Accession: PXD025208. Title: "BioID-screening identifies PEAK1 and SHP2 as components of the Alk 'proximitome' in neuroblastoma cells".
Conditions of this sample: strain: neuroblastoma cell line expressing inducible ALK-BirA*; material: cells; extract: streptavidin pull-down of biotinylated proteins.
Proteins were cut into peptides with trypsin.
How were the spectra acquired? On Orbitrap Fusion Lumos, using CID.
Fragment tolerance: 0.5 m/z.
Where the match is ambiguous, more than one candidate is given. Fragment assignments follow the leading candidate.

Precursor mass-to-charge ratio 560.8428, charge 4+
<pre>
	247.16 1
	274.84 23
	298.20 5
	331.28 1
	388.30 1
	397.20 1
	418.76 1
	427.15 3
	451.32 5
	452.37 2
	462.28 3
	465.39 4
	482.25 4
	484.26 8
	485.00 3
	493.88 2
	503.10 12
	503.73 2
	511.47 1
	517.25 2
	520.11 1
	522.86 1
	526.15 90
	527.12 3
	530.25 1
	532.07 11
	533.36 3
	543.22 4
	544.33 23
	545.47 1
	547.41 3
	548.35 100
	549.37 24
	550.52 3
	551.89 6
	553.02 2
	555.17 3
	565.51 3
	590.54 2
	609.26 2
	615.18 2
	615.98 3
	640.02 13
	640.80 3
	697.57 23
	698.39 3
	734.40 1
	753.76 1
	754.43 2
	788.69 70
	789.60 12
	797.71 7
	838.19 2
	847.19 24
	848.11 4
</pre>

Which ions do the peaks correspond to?
y2	548.35
b9-18^2+	788.69
b10^2+	847.19
y2 isotope	549.37
y2^2+	274.84
b7^2+	697.57
b6^2+	640.02
b3^2+	484.26
b9^2+	797.71
y1	451.32
b5^2+	590.54
y1 isotope	452.37

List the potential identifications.
[+304.2071]-VK[+304.2071]MPDVDISVPK[+304.2071]
Confidence: 99%

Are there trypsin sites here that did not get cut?
Uncut after K2; total 1.

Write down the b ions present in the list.
b3, b5, b6, b7, b9 and b10.

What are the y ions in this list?
y1 and y2.

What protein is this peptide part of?
Neuroblast differentiation-associated protein AHNAK (AHNAK, Q09666), residues 5143 to 5154.